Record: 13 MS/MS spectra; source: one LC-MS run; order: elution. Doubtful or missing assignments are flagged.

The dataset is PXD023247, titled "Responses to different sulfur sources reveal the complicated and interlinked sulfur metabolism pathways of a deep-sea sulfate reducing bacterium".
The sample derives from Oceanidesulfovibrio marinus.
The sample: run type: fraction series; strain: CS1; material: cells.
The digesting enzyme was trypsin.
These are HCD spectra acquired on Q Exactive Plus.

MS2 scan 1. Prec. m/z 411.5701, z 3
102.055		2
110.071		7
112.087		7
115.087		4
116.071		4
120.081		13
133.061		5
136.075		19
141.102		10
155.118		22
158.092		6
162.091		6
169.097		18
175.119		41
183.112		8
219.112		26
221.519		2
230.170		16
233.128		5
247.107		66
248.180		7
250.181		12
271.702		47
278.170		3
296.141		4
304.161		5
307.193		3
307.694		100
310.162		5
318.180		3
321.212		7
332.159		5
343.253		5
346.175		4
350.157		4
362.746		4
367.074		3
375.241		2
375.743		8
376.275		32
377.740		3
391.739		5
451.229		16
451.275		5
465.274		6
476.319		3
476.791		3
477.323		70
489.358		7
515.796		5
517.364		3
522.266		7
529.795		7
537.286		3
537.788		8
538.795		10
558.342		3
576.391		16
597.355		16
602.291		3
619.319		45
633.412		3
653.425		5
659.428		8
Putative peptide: (+229.16)-IRDPAFER (very high)
Calculated mass: 1231.6876 Da
Observed mass: 1231.688 Da
Ions assigned:
102.055		2 imm E
110.071		7 ?
112.087		7 imm R-17
115.087		4 ?
116.071		4 ?
120.081		13 imm F
133.061		5 ?
136.075		19 ?
141.102		10 ?
155.118		22 ?
158.092		6 y1-17
162.091		6 ?
169.097		18 ?
175.119		41 y1
183.112		8 ?
219.112		26 ?
221.519		2 ?
230.170		16 tag ion
233.128		5 ?
247.107		66 ?
248.180		7 ?
250.181		12 b2^2
271.702		47 ?
278.170		3 ?
296.141		4 ?
304.161		5 y2
307.193		3 ?
307.694		100 b3^2
310.162		5 y5^2
318.180		3 ?
321.212		7 ?
332.159		5 ?
343.253		5 b1
346.175		4 ?
350.157		4 ?
362.746		4 ?
367.074		3 ?
375.241		2 ?
375.743		8 ?
376.275		32 ?
377.740		3 ?
391.739		5 b5^2
451.229		16 y3
451.275		5 ?
465.274		6 b6^2
476.319		3 ?
476.791		3 ?
477.323		70 ?
489.358		7 ?
515.796		5 ?
517.364		3 ?
522.266		7 y4
529.795		7 b7^2
537.286		3 ?
537.788		8 ?
538.795		10 ?
558.342		3 ?
576.391		16 ?
597.355		16 b3-17
602.291		3 y5-17
619.319		45 y5
633.412		3 ?
653.425		5 ?
659.428		8 ?

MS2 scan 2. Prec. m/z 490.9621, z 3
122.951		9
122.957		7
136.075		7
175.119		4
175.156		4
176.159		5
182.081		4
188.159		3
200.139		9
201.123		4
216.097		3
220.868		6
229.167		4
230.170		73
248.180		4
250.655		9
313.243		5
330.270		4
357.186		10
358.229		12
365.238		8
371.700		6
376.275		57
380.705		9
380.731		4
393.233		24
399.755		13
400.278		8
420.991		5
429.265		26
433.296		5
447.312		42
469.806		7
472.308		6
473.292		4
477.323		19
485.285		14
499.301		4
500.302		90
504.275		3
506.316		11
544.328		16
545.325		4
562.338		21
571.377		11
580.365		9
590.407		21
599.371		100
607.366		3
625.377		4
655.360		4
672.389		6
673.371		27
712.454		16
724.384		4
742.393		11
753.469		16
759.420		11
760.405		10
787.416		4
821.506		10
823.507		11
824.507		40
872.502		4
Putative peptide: (+229.16)-QAAVLS(-18.01)QDAK(+229.16) (low); else (+229.16)-QAAVLSQD(-18.01)AK(+229.16) (very low)
Observed mass: 1469.864 Da
Ions assigned (best match):
122.951		9 ?
122.957		7 ?
136.075		7 ?
175.119		4 ?
175.156		4 ?
176.159		5 ?
182.081		4 ?
188.159		3 ?
200.139		9 ?
201.123		4 ?
216.097		3 ?
220.868		6 ?
229.167		4 ?
230.170		73 tag ion
248.180		4 ?
250.655		9 ?
313.243		5 ?
330.270		4 ?
357.186		10 ?
358.229		12 b1
365.238		8 ?
371.700		6 y5-17^2
376.275		57 y1
380.705		9 ?
380.731		4 ?
393.233		24 ?
399.755		13 ?
400.278		8 ?
420.991		5 ?
429.265		26 b2
433.296		5 ?
447.312		42 y2
469.806		7 ?
472.308		6 a3
473.292		4 ?
477.323		19 ?
485.285		14 precursor-17^3
499.301		4 ?
500.302		90 b3
504.275		3 ?
506.316		11 ?
544.328		16 y3-18
545.325		4 ?
562.338		21 y3
571.377		11 a4
580.365		9 ?
590.407		21 ?
599.371		100 b4
607.366		3 ?
625.377		4 ?
655.360		4 ?
672.389		6 y4-18
673.371		27 y4-17
712.454		16 b5
724.384		4 ?
742.393		11 y5-17
753.469		16 ?
759.420		11 y5
760.405		10 ?
787.416		4 ?
821.506		10 ?
823.507		11 ?
824.507		40 ?
872.502		4 y6

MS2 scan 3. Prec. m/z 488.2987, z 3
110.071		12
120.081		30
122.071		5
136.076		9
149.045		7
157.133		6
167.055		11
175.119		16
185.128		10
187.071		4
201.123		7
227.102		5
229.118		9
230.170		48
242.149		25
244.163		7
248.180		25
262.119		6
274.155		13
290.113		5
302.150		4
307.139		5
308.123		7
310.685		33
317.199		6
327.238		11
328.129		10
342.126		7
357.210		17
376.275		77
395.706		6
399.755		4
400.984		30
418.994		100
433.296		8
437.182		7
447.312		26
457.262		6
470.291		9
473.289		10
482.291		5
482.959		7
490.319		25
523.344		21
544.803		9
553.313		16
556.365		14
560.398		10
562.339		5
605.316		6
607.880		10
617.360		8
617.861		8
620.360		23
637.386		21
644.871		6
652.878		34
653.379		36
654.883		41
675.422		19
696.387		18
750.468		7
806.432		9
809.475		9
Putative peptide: (+229.16)-TRPELFNK(+229.16) (very high)
Calculated mass: 1461.8709 Da
Observed mass: 1461.874 Da
Ions assigned:
110.071		12 ?
120.081		30 imm F
122.071		5 ?
136.076		9 ?
149.045		7 ?
157.133		6 ?
167.055		11 ?
175.119		16 ?
185.128		10 ?
187.071		4 ?
201.123		7 ?
227.102		5 ?
229.118		9 ?
230.170		48 tag ion
242.149		25 ?
244.163		7 b2^2
248.180		25 ?
262.119		6 ?
274.155		13 ?
290.113		5 ?
302.150		4 ?
307.139		5 ?
308.123		7 ?
310.685		33 y3-17^2
317.199		6 ?
327.238		11 ?
328.129		10 ?
342.126		7 ?
357.210		17 b4^2
376.275		77 y1
395.706		6 ?
399.755		4 ?
400.984		30 ?
418.994		100 ?
433.296		8 ?
437.182		7 ?
447.312		26 ?
457.262		6 ?
470.291		9 b2-17
473.289		10 y2-17
482.291		5 precursor-18^3
482.959		7 ?
490.319		25 y2
523.344		21 ?
544.803		9 ?
553.313		16 ?
556.365		14 ?
560.398		10 ?
562.339		5 ?
605.316		6 ?
607.880		10 ?
617.360		8 ?
617.861		8 ?
620.360		23 y3-17
637.386		21 y3
644.871		6 ?
652.878		34 ?
653.379		36 ?
654.883		41 ?
675.422		19 ?
696.387		18 b4-17
750.468		7 y4
806.432		9 ?
809.475		9 b5-17

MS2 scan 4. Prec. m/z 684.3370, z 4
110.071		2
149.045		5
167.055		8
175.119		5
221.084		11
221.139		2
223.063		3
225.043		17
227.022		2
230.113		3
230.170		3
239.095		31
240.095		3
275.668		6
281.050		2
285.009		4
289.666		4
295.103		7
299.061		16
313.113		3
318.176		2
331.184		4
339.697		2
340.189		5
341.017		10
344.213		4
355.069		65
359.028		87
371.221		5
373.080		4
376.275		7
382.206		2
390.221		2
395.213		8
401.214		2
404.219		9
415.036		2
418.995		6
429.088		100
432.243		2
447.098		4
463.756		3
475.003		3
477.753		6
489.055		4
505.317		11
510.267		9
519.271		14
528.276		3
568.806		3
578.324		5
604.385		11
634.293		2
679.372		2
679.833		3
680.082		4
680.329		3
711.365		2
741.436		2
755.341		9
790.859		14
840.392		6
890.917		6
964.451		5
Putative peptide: (+229.16)-NPHTQFTVAGGC(+57.02)TN(+0.98)YDALRPER (high)
Calculated mass: 2733.3132 Da
Observed mass: 2733.319 Da
Ions assigned:
110.071		2 imm H
149.045		5 ?
167.055		8 ?
175.119		5 y1
221.084		11 ?
221.139		2 ?
223.063		3 ?
225.043		17 ?
227.022		2 ?
230.113		3 ?
230.170		3 tag ion
239.095		31 ?
240.095		3 ?
275.668		6 ?
281.050		2 ?
285.009		4 ?
289.666		4 b3^2
295.103		7 ?
299.061		16 ?
313.113		3 ?
318.176		2 ?
331.184		4 b4-18^2
339.697		2 ?
340.189		5 b4^2
341.017		10 ?
344.213		4 b1
355.069		65 ?
359.028		87 ?
371.221		5 y6^2
373.080		4 ?
376.275		7 ?
382.206		2 ?
390.221		2 ?
395.213		8 b5-18^2
401.214		2 y3
404.219		9 b5^2
415.036		2 ?
418.995		6 ?
429.088		100 ?
432.243		2 ?
447.098		4 ?
463.756		3 ?
475.003		3 ?
477.753		6 b6^2
489.055		4 ?
505.317		11 ?
510.267		9 y8^2
519.271		14 b7-18^2
528.276		3 b7^2
568.806		3 b8-18^2
578.324		5 b3
604.385		11 ?
634.293		2 ?
679.372		2 b4
679.833		3 precursor-18^4
680.082		4 precursor-17^4
680.329		3 precursor-17^4 iso1
711.365		2 ?
741.436		2 y6
755.341		9 y13^2
790.859		14 y14^2
840.392		6 y15^2
890.917		6 y16^2
964.451		5 y17^2

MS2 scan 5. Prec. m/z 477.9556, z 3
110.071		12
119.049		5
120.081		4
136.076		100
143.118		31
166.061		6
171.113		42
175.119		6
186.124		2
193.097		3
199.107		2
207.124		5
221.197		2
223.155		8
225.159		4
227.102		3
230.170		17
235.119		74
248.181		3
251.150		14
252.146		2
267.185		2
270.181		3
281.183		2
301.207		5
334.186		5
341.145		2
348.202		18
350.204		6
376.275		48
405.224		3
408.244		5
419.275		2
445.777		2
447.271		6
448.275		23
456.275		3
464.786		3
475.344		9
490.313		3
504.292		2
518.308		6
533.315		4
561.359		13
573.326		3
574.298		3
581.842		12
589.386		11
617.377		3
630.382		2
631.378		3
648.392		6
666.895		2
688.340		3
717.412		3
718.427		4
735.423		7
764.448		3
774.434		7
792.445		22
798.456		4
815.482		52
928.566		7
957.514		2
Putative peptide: VAVPHLPENVK(+229.16) (very high)
Calculated mass: 1430.8448 Da
Observed mass: 1430.845 Da
Ions assigned:
110.071		12 imm H
119.049		5 ?
120.081		4 ?
136.076		100 ?
143.118		31 a2
166.061		6 ?
171.113		42 b2
175.119		6 ?
186.124		2 ?
193.097		3 ?
199.107		2 ?
207.124		5 ?
221.197		2 ?
223.155		8 ?
225.159		4 ?
227.102		3 ?
230.170		17 tag ion
235.119		74 ?
248.181		3 ?
251.150		14 ?
252.146		2 ?
267.185		2 ?
270.181		3 b3
281.183		2 ?
301.207		5 ?
334.186		5 internal VPH
341.145		2 internal PEN
348.202		18 internal PHL
350.204		6 ?
376.275		48 y1
405.224		3 internal AVPH
408.244		5 y5^2
419.275		2 ?
445.777		2 ?
447.271		6 internal VPHL
448.275		23 ?
456.275		3 y6-17^2
464.786		3 y6^2
475.344		9 y2
490.313		3 ?
504.292		2 b5
518.308		6 ?
533.315		4 y7^2
561.359		13 ?
573.326		3 y8-17^2
574.298		3 internal PHLPE
581.842		12 y8^2
589.386		11 y3
617.377		3 b6
630.382		2 ?
631.378		3 y9^2
648.392		6 ?
666.895		2 y10^2
688.340		3 internal PHLPEN
717.412		3 ?
718.427		4 y4
735.423		7 ?
764.448		3 ?
774.434		7 ?
792.445		22 ?
798.456		4 y5-17
815.482		52 y5
928.566		7 y6
957.514		2 b9

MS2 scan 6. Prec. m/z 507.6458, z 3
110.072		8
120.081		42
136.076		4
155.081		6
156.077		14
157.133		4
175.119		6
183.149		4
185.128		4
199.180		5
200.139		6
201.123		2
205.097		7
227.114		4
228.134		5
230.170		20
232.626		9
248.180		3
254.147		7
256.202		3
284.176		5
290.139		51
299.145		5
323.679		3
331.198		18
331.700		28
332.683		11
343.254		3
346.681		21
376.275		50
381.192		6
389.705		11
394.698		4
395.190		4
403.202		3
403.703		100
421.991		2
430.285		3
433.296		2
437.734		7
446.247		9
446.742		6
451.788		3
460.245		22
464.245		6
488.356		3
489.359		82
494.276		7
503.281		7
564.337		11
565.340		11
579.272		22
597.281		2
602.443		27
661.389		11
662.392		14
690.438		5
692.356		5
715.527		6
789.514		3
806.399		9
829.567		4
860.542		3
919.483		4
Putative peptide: no peptide assigned
Observed mass: 1519.916 Da

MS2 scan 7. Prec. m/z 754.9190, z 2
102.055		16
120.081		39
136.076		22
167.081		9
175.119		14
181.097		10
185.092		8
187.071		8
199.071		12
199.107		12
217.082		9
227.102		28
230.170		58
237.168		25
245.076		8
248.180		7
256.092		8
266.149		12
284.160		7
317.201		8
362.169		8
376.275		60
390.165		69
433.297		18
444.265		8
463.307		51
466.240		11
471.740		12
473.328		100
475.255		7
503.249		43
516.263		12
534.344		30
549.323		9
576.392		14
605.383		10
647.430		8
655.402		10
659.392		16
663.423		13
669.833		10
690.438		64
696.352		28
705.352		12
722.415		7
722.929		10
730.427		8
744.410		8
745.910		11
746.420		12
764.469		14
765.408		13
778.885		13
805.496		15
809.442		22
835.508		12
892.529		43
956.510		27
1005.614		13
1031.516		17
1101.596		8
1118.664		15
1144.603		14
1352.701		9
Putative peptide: (+229.16)-SATVAALAESFGR (low)
Observed mass: 1507.823 Da
Ions assigned:
102.055		16 imm E
120.081		39 imm F
136.076		22 ?
167.081		9 ?
175.119		14 y1
181.097		10 ?
185.092		8 ?
187.071		8 ?
199.071		12 ?
199.107		12 ?
217.082		9 ?
227.102		28 ?
230.170		58 tag ion
237.168		25 ?
245.076		8 ?
248.180		7 ?
256.092		8 ?
266.149		12 ?
284.160		7 ?
317.201		8 b1
362.169		8 ?
376.275		60 ?
390.165		69 ?
433.297		18 ?
444.265		8 ?
463.307		51 ?
466.240		11 y4
471.740		12 ?
473.328		100 ?
475.255		7 ?
503.249		43 ?
516.263		12 ?
534.344		30 ?
549.323		9 ?
576.392		14 ?
605.383		10 ?
647.430		8 ?
655.402		10 ?
659.392		16 b5
663.423		13 ?
669.833		10 ?
690.438		64 ?
696.352		28 ?
705.352		12 ?
722.415		7 ?
722.929		10 ?
730.427		8 b6
744.410		8 ?
745.910		11 precursor-18^2
746.420		12 ?
764.469		14 ?
765.408		13 ?
778.885		13 ?
805.496		15 ?
809.442		22 ?
835.508		12 ?
892.529		43 ?
956.510		27 ?
1005.614		13 ?
1031.516		17 ?
1101.596		8 ?
1118.664		15 ?
1144.603		14 ?
1352.701		9 ?

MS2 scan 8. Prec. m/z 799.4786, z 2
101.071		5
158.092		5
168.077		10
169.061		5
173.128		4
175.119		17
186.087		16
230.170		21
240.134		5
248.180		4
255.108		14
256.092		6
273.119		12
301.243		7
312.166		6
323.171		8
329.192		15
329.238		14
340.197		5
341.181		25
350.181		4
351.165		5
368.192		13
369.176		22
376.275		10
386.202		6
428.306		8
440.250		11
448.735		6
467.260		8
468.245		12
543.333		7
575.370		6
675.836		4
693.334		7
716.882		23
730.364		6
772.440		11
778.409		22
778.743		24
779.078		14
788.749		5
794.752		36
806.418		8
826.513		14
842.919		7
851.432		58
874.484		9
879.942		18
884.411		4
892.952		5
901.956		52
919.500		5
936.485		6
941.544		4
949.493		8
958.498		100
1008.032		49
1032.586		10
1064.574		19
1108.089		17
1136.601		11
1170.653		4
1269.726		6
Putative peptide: (+229.16)-VVTQN(+0.98)LATLVPGR (moderate); else (+229.16)-VVTQ(+0.98)NLATLVPGR (very low)
Observed mass: 1596.943 Da
Ions assigned (best match):
101.071		5 imm Q
158.092		5 y1-17
168.077		10 ?
169.061		5 ?
173.128		4 ?
175.119		17 y1
186.087		16 ?
230.170		21 tag ion
240.134		5 ?
248.180		4 ?
255.108		14 ?
256.092		6 ?
273.119		12 ?
301.243		7 a1
312.166		6 y3-17
323.171		8 ?
329.192		15 y3
329.238		14 b1
340.197		5 ?
341.181		25 ?
350.181		4 ?
351.165		5 ?
368.192		13 ?
369.176		22 ?
376.275		10 ?
386.202		6 ?
428.306		8 b2
440.250		11 ?
448.735		6 ?
467.260		8 ?
468.245		12 ?
543.333		7 ?
575.370		6 ?
675.836		4 ?
693.334		7 ?
716.882		23 ?
730.364		6 ?
772.440		11 b5
778.409		22 ?
778.743		24 ?
779.078		14 ?
788.749		5 ?
794.752		36 ?
806.418		8 ?
826.513		14 y8
842.919		7 ?
851.432		58 ?
874.484		9 ?
879.942		18 ?
884.411		4 ?
892.952		5 ?
901.956		52 ?
919.500		5 ?
936.485		6 ?
941.544		4 y9
949.493		8 ?
958.498		100 ?
1008.032		49 ?
1032.586		10 ?
1064.574		19 ?
1108.089		17 ?
1136.601		11 ?
1170.653		4 y11
1269.726		6 y12

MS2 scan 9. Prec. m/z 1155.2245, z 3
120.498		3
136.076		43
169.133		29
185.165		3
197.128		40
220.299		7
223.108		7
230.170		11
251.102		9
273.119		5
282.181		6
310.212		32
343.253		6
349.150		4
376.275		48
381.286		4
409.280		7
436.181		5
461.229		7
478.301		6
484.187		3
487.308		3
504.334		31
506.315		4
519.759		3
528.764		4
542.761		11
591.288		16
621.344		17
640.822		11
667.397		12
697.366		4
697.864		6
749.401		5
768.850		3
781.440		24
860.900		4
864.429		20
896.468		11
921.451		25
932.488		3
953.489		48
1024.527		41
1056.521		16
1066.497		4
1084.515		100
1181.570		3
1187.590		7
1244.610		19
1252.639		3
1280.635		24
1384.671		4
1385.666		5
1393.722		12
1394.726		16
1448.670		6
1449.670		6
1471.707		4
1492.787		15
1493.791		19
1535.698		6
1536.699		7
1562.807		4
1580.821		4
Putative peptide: (+229.16)-IYDQDGYPVLVSYGQSGM(+15.99)GYAGDNYQK(+229.16) as its M+1 isotope (very high)
Calculated mass: 3461.6491 Da
Observed mass: 3462.652 Da (M+1 peak)
Ions assigned:
120.498		3 ?
136.076		43 imm Y
169.133		29 internal PV-28
185.165		3 ?
197.128		40 internal PV
220.299		7 ?
223.108		7 internal SY-28
230.170		11 tag ion
251.102		9 internal SY
273.119		5 internal GQS
282.181		6 ?
310.212		32 internal PVL
343.253		6 b1
349.150		4 internal YGQ
376.275		48 y1
381.286		4 ?
409.280		7 internal PVLV
436.181		5 internal SYGQ
461.229		7 ?
478.301		6 ?
484.187		3 ?
487.308		3 y2-17
504.334		31 y2
506.315		4 b2
519.759		3 ?
528.764		4 ?
542.761		11 ?
591.288		16 ?
621.344		17 b3
640.822		11 ?
667.397		12 y3
697.366		4 ?
697.864		6 ?
749.401		5 b4
768.850		3 ?
781.440		24 y4
860.900		4 y14^2
864.429		20 b5
896.468		11 y5
921.451		25 b6
932.488		3 ?
953.489		48 y6
1024.527		41 y7
1056.521		16 a7
1066.497		4 b7-18
1084.515		100 b7
1181.570		3 b8
1187.590		7 y8
1244.610		19 y9
1252.639		3 a9
1280.635		24 b9
1384.671		4 y11-64
1385.666		5 y11-64 iso1
1393.722		12 b10
1394.726		16 b10 iso1
1448.670		6 y11
1449.670		6 y11 iso1
1471.707		4 y12-64
1492.787		15 b11
1493.791		19 b11 iso1
1535.698		6 y12
1536.699		7 y12 iso1
1562.807		4 ?
1580.821		4 ?

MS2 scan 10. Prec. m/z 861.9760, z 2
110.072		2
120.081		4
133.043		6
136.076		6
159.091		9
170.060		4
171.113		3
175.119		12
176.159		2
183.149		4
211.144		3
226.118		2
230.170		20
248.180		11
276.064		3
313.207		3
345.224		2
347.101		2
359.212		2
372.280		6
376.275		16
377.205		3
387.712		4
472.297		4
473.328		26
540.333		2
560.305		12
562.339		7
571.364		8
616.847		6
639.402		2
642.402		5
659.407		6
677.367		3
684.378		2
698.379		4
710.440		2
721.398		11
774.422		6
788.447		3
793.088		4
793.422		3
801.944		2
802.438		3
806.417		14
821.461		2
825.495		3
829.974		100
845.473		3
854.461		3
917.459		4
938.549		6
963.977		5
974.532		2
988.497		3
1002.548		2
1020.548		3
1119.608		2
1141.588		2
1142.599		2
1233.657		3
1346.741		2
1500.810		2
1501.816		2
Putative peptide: (+229.16)-M(+15.99)INVALDQFTAVR (high)
Calculated mass: 1721.9337 Da
Observed mass: 1721.937 Da
Ions assigned:
110.072		2 ?
120.081		4 imm F
133.043		6 ?
136.076		6 ?
159.091		9 ?
170.060		4 ?
171.113		3 ?
175.119		12 y1
176.159		2 ?
183.149		4 ?
211.144		3 ?
226.118		2 ?
230.170		20 tag ion
248.180		11 ?
276.064		3 ?
313.207		3 ?
345.224		2 y3
347.101		2 ?
359.212		2 ?
372.280		6 ?
376.275		16 ?
377.205		3 b1
387.712		4 ?
472.297		4 ?
473.328		26 ?
540.333		2 b3-64
560.305		12 y10^2
562.339		7 ?
571.364		8 ?
616.847		6 ?
639.402		2 b4-64
642.402		5 ?
659.407		6 ?
677.367		3 ?
684.378		2 ?
698.379		4 ?
710.440		2 b5-64
721.398		11 y6
774.422		6 ?
788.447		3 ?
793.088		4 ?
793.422		3 ?
801.944		2 ?
802.438		3 ?
806.417		14 ?
821.461		2 ?
825.495		3 ?
829.974		100 precursor-64^2
845.473		3 ?
854.461		3 ?
917.459		4 ?
938.549		6 b7-64
963.977		5 ?
974.532		2 ?
988.497		3 ?
1002.548		2 b7
1020.548		3 y9
1119.608		2 y10
1141.588		2 ?
1142.599		2 ?
1233.657		3 y11
1346.741		2 y12
1500.810		2 ?
1501.816		2 ?

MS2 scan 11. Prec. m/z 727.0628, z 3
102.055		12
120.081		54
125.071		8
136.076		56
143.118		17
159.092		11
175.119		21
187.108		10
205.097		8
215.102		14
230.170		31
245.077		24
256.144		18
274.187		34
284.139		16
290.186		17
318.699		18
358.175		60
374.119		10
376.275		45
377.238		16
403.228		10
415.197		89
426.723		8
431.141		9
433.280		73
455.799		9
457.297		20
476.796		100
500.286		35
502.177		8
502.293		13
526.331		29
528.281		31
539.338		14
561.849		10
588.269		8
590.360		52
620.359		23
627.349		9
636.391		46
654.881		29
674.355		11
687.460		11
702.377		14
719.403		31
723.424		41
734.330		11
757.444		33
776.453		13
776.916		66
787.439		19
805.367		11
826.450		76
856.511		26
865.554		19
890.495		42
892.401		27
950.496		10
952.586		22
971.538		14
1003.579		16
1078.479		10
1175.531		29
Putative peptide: (+229.16)-E(-18.01)VFGIVDEEGAVSPYK(+229.16) (very low)
Observed mass: 2178.167 Da
Ions assigned:
102.055		12 imm E
120.081		54 imm F
125.071		8 ?
136.076		56 imm Y
143.118		17 ?
159.092		11 ?
175.119		21 ?
187.108		10 ?
205.097		8 ?
215.102		14 ?
230.170		31 tag ion
245.077		24 ?
256.144		18 ?
274.187		34 ?
284.139		16 ?
290.186		17 ?
318.699		18 y3^2
358.175		60 ?
374.119		10 internal DEE
376.275		45 y1
377.238		16 ?
403.228		10 ?
415.197		89 ?
426.723		8 ?
431.141		9 internal DEEG
433.280		73 ?
455.799		9 ?
457.297		20 ?
476.796		100 ?
500.286		35 ?
502.177		8 ?
502.293		13 ?
526.331		29 ?
528.281		31 ?
539.338		14 y2
561.849		10 ?
588.269		8 ?
590.360		52 ?
620.359		23 ?
627.349		9 ?
636.391		46 y3
654.881		29 ?
674.355		11 ?
687.460		11 ?
702.377		14 ?
719.403		31 ?
723.424		41 y4
734.330		11 ?
757.444		33 b5
776.453		13 ?
776.916		66 ?
787.439		19 ?
805.367		11 ?
826.450		76 ?
856.511		26 b6
865.554		19 ?
890.495		42 ?
892.401		27 ?
950.496		10 ?
952.586		22 ?
971.538		14 b7
1003.579		16 ?
1078.479		10 ?
1175.531		29 ?

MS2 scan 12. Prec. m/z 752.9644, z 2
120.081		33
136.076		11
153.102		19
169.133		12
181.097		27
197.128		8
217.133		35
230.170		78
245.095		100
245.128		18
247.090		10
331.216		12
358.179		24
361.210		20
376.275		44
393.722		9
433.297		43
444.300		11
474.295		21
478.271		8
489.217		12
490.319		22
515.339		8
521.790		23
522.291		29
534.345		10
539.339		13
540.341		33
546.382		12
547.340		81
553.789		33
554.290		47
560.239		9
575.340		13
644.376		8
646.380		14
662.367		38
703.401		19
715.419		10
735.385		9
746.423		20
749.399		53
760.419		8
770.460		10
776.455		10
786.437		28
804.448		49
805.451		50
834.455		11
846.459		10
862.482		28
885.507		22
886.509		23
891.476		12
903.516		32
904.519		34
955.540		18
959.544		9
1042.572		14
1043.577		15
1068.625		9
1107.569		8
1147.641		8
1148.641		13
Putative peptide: (+229.16)-TLAEAMLLGK(+229.16) (high)
Calculated mass: 1503.9100 Da
Observed mass: 1503.914 Da
Ions assigned:
120.081		33 ?
136.076		11 ?
153.102		19 ?
169.133		12 ?
181.097		27 ?
197.128		8 ?
217.133		35 ?
230.170		78 tag ion
245.095		100 ?
245.128		18 ?
247.090		10 ?
331.216		12 b1
358.179		24 ?
361.210		20 ?
376.275		44 y1
393.722		9 ?
433.297		43 y2
444.300		11 b2
474.295		21 ?
478.271		8 ?
489.217		12 ?
490.319		22 ?
515.339		8 b3
521.790		23 ?
522.291		29 ?
534.345		10 ?
539.339		13 ?
540.341		33 ?
546.382		12 y3
547.340		81 ?
553.789		33 ?
554.290		47 ?
560.239		9 ?
575.340		13 ?
644.376		8 b4
646.380		14 ?
662.367		38 ?
703.401		19 ?
715.419		10 b5
735.385		9 ?
746.423		20 ?
749.399		53 ?
760.419		8 ?
770.460		10 ?
776.455		10 ?
786.437		28 ?
804.448		49 ?
805.451		50 ?
834.455		11 ?
846.459		10 b6
862.482		28 ?
885.507		22 ?
886.509		23 ?
891.476		12 ?
903.516		32 ?
904.519		34 ?
955.540		18 ?
959.544		9 b7
1042.572		14 ?
1043.577		15 ?
1068.625		9 ?
1107.569		8 ?
1147.641		8 ?
1148.641		13 ?

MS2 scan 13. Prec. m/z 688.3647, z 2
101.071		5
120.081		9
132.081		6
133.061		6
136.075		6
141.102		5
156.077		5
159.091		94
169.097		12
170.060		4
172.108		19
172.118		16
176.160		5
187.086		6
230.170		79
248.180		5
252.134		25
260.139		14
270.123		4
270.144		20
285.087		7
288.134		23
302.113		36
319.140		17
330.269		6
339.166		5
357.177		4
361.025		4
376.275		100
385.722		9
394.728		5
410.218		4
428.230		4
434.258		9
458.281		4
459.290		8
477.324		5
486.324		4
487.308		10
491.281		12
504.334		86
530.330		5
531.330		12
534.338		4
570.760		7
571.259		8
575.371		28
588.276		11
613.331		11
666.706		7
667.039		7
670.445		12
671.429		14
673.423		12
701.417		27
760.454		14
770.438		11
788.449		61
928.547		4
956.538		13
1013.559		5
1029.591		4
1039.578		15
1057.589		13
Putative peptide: (+229.16)-GFGPLSPATWN (very high)
Calculated mass: 1374.7135 Da
Observed mass: 1374.715 Da
Ions assigned:
101.071		5 ?
120.081		9 imm F
132.081		6 ?
133.061		6 y1
136.075		6 ?
141.102		5 ?
156.077		5 ?
159.091		94 imm W
169.097		12 ?
170.060		4 ?
172.108		19 ?
172.118		16 ?
176.160		5 ?
187.086		6 ?
230.170		79 tag ion
248.180		5 ?
252.134		25 internal PAT-18
260.139		14 ?
270.123		4 ?
270.144		20 internal PAT
285.087		7 ?
288.134		23 ?
302.113		36 y2-17
319.140		17 y2
330.269		6 ?
339.166		5 ?
357.177		4 internal SPAT
361.025		4 ?
376.275		100 ?
385.722		9 ?
394.728		5 ?
410.218		4 ?
428.230		4 ?
434.258		9 b2
458.281		4 ?
459.290		8 ?
477.324		5 ?
486.324		4 ?
487.308		10 ?
491.281		12 b3
504.334		86 ?
530.330		5 ?
531.330		12 ?
534.338		4 ?
570.760		7 ?
571.259		8 ?
575.371		28 ?
588.276		11 y5
613.331		11 ?
666.706		7 ?
667.039		7 ?
670.445		12 ?
671.429		14 ?
673.423		12 a5
701.417		27 b5
760.454		14 a6
770.438		11 b6-18
788.449		61 b6
928.547		4 a8
956.538		13 b8
1013.559		5 ?
1029.591		4 a9
1039.578		15 b9-18
1057.589		13 b9